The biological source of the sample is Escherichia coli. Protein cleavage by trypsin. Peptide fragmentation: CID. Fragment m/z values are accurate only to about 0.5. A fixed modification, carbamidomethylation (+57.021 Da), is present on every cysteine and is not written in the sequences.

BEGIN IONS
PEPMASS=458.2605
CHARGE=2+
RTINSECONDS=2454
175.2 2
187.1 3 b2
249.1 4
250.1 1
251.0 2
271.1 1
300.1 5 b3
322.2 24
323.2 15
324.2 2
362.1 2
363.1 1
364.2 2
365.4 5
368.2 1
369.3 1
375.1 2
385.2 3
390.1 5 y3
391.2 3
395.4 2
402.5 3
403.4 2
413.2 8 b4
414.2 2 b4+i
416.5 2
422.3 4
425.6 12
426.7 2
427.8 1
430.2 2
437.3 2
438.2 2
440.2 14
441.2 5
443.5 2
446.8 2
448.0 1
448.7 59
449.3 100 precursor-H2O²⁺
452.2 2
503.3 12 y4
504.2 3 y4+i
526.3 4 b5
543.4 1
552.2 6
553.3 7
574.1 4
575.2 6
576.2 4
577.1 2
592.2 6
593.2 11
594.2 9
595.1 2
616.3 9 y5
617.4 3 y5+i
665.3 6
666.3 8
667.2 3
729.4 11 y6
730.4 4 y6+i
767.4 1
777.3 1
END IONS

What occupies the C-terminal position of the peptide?
Lysine, K.

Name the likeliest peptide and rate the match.
#1 GELILNEK - 0.95